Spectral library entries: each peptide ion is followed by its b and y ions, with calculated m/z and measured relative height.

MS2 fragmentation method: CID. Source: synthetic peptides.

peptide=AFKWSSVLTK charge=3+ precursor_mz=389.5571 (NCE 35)
```text
* 124.5839;1 = y2++
* 147.1128;3 = y1+
* 174.1075;1 = b3++
* 181.1259;7 = y3++
* 219.1128;13 = b2+
* 230.6601;11 = y4++
* 248.1605;12 = y2+
* 267.1472;3 = b4++
* 274.1761;7 = y5++
* 310.6632;8 = b5++
* 317.6921;2 = y6++
* 347.2078;2 = b3+
* 354.1792;12 = b6++
* 361.2445;87 = y3+
* 403.7134;8 = b7++
* 410.7318;1 = y7++
* 460.2554;31 = b8++
* 460.3130;31 = y4+
* 474.7793;100 = y8++
* 510.7793;8 = b9++
* 533.2871;5 = b4+
* 547.3450;12 = y5+
* 548.3135;48 = y9++
* 620.3191;5 = b5+
* 634.3770;2 = y6+
* 707.3511;11 = b6+
* 806.4196;4 = b7+
* 820.4564;4 = y7+
* 919.5036;1 = b8+
```

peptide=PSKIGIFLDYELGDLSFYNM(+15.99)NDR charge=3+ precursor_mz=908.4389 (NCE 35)
```text
* 276.1158;1 = y4++
* 290.1459;1 = y2+
* 313.1870;14 = b3+
* 333.1372;1 = y5++
* 372.2262;2 = b7++
* 404.1888;9 = y3+
* 414.6689;3 = y6++
* 426.2711;10 = b4+
* 483.2926;7 = b5+
* 486.2816;4 = b9++
* 488.2031;9 = y7++
* 531.7191;3 = y8++
* 551.2242;9 = y4+
* 588.2611;7 = y9++
* 596.3766;24 = b6+
* 632.3346;10 = b11++
* 645.7746;16 = y10++
* 665.2672;73 = y5+
* 674.2853;21 = y11++
* 688.8766;13 = b12++
* 717.3874;19 = b13++
* 730.8274;13 = y12++
* 743.4450;25 = b7+
* 774.9009;100 = b14++
* 795.3486;20 = y13++
* 828.3305;90 = y6+
* 831.4429;29 = b15++
* 856.5291;30 = b8+
* 874.9589;28 = b16++
* 876.8803;71 = y14++
* 934.3938;10 = y15++
* 948.4931;19 = b17++
* 971.5560;33 = b9+
* 975.3989;64 = y7+
* 990.9359;6 = y16++
* 1030.0248;21 = b18++
* 1062.4309;76 = y8+
* 1064.4701;41 = y17++
* 1087.0463;10 = b19++
* 1121.0121;2 = y18++
* 1134.6194;21 = b10+
* 1149.5228;6 = y19++
* 1160.5640;11 = b20++
* 1175.5150;33 = y9+
* 1217.5854;13 = b21++
* 1263.6620;18 = b11+
* 1275.0989;10 = b22++
* 1290.5419;13 = y10+
* 1313.6283;3 = y22++
* 1347.5634;24 = y11+
* 1376.7460;11 = b12+
* 1433.7675;8 = b13+
* 1460.6475;5 = y12+
* 1548.7944;7 = b14+
* 1661.8785;7 = b15+
* 1748.9105;1 = b16+
```

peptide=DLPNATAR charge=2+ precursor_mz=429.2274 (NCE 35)
```text
* 175.1190;1 = y1+
* 229.1183;10 = b2+
* 246.1561;1 = y2+
* 315.1719;100 = y6++
* 326.1711;1 = b3+
* 347.2037;2 = y3+
* 371.7140;1 = y7++
* 418.2408;1 = y4+
* 440.2140;1 = b4+
* 511.2511;1 = b5+
* 532.2838;2 = y5+
* 612.2988;1 = b6+
* 629.3365;31 = y6+
* 683.3359;1 = b7+
* 742.4206;1 = y7+
```